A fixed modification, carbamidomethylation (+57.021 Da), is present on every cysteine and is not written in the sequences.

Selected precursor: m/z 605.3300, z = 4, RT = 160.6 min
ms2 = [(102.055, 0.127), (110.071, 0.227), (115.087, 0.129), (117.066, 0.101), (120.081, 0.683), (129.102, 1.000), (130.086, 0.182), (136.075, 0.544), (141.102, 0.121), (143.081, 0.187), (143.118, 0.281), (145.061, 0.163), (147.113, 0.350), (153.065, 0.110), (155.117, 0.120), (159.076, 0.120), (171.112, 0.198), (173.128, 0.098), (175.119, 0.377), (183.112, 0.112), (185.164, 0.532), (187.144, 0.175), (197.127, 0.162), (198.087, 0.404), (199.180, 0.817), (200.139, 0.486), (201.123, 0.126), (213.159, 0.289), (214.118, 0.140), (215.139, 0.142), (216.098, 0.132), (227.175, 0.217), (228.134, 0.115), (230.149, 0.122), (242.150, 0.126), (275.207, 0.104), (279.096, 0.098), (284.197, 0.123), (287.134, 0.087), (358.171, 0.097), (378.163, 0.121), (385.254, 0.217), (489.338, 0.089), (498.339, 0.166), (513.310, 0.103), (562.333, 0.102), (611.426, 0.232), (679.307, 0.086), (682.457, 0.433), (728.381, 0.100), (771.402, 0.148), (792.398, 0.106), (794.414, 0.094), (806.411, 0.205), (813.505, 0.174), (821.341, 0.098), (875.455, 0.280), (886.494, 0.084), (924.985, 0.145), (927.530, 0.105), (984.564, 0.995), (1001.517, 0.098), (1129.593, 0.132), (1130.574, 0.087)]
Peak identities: 117.066 a2, 120.081 immonium F, 129.102 y1-H2O, 130.086 y1-NH3, 136.075 immonium Y, 145.061 b2, 147.113 y1, 198.087 b3-H2O, 214.118 internal-AAA, 216.098 b3, 242.150 internal-AAV, 275.207 y2, 284.197 internal-AVI, 287.134 b4, 358.171 b5, 378.163 internal-VYD, 489.338 y4, 875.455 y14(2+), 886.494 y7, 924.985 y15(2+), 1001.517 y8, 1129.593 y9
Rank 1: GSAAAVIVYDITKQDSFYTLKK - confident
Modified residues: none
Chemical formula: C111H176N26O34
Precursor mass error: +2.8 ppm
Intensity explained: 37%
Backbone bonds with an ion: 12 of 21
Protein: Ras-related protein Rab-31 (RAB31, Q13636)
Species: Homo sapiens
Neutral mass: 2417.291 Da
Stretches of unproven order: G1-S2, V6-I7, Y9-K13, S16-Y18, T19-L20

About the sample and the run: The biological source of the sample is Homo sapiens. Recorded for this sample: material: peripheral blood mononuclear cells; treatment: inflammatory stimulation; extract: cytoplasmic protein fraction; method: Q Exactive, shotgun LC-MS/MS. The peptides come from proteins digested with trypsin. Fragmentation was done with HCD.